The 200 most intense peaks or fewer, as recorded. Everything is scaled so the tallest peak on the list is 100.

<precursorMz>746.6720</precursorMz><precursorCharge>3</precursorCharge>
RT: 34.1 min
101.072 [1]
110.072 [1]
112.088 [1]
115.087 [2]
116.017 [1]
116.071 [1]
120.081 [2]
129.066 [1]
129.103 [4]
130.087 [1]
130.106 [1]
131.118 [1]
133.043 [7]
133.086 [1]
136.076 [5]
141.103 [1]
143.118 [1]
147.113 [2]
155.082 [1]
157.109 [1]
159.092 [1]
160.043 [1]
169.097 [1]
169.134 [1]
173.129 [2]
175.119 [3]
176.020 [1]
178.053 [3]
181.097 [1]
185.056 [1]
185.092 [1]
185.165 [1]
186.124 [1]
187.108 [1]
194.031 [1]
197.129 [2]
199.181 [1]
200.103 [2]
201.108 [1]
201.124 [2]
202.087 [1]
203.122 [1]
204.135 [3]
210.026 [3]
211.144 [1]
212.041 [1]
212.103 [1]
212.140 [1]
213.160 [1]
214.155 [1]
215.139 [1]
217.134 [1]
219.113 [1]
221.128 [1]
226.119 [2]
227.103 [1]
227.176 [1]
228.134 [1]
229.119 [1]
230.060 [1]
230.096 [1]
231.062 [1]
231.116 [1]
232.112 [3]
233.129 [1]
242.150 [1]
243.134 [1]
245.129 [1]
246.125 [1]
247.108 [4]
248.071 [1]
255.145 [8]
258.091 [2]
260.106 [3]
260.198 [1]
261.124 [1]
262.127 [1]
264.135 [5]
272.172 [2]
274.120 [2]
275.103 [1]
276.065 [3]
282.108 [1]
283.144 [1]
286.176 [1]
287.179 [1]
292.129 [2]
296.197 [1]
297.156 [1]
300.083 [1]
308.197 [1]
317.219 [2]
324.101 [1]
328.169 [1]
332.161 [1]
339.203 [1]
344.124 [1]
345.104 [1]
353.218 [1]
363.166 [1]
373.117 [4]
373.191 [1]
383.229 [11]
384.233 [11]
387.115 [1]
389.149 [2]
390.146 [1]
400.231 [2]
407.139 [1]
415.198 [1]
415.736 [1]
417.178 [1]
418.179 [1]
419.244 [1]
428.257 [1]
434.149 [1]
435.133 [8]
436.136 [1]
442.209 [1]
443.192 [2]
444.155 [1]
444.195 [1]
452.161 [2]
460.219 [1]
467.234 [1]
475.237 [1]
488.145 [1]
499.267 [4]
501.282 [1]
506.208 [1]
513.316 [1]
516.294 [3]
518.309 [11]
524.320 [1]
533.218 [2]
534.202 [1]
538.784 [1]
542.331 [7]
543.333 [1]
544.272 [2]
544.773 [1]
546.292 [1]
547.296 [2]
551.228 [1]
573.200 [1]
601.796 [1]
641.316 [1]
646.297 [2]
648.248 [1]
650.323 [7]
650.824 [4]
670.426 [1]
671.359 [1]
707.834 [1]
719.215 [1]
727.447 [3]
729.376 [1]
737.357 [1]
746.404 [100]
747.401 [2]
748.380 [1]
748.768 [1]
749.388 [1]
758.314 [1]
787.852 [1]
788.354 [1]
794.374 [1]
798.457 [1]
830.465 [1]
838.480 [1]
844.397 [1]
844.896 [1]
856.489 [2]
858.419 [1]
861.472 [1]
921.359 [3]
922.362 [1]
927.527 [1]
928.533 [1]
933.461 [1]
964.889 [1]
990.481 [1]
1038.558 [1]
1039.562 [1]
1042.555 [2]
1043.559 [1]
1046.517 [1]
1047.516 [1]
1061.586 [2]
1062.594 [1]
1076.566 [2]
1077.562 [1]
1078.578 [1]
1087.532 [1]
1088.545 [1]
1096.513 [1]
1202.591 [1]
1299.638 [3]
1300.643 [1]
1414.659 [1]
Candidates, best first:
1. QYC[Carbamidomethyl]VIC[Carbamidomethyl]DPC[Carbamidomethyl]DAEGKPQLGK (prob. 99%)
Mods: carbamidomethylation on C3, carbamidomethylation on C6 and carbamidomethylation on C9
Molecular formula: C93H148N26O32S3
Backbone bonds with an ion: 16 of 18
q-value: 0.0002
Measured neutral mass: 2236.994 Da
Order taken from the database: Q1-Y2, P15-Q16
Marked peaks: 101.072 -> a1 | 129.103 -> y1-H2O | 130.087 -> y1-NH3 | 130.106 -> y1-H2O isotope | 133.043 -> immonium C(cam) | 136.076 -> immonium Y | 147.113 -> y1 | 186.124 -> y2-H2O | 187.108 -> y2-NH3 | 204.135 -> y2 | 264.135 -> a2 | 274.120 -> b2-H2O | 275.103 -> b2-NH3 | 292.129 -> b2 | 317.219 -> y3 | 339.203 -> internal PQL | 373.117 -> internal C[Carbamidomethyl]DP | 373.191 -> internal C[Carbamidomethyl]VI | 389.149 -> internal IC[Carbamidomethyl]D | 434.149 -> b3-H2O | 435.133 -> b3-NH3 | 436.136 -> b3-NH3 isotope | 444.155 -> internal PC[Carbamidomethyl]DA | 452.161 -> b3 | 488.145 -> internal DPC[Carbamidomethyl]D | 533.218 -> b4-H2O | 534.202 -> b4-NH3 | 542.331 -> y5 | 543.333 -> y5 isotope | 551.228 -> b4 | 573.200 -> internal PC[Carbamidomethyl]DAE | 601.796 -> y11++ | 641.316 -> y12-H2O++ | 646.297 -> b5-H2O | 650.323 -> y12++ | 650.824 -> y12++ isotope | 670.426 -> y6 | 707.834 -> y13++ | 727.447 -> y7 | 787.852 -> y14++ | 788.354 -> y14++ isotope | 838.480 -> y8-H2O | 844.397 -> y15++ | 844.896 -> y15++ isotope | 856.489 -> y8 | 921.359 -> b7-H2O | 922.362 -> b7-H2O isotope | 927.527 -> y9 | 928.533 -> y9 isotope | 1042.555 -> y10 | 1043.559 -> y10 isotope | 1202.591 -> y11 | 1299.638 -> y12 | 1300.643 -> y12 isotope | 1414.659 -> y13

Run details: The origin of the sample is Macrostomum lignano. Sample conditions: strain: DV1; material: tail tissue; extract: deglycosylated. Protease used: trypsin. Instrument: Q Exactive; fragmentation: HCD.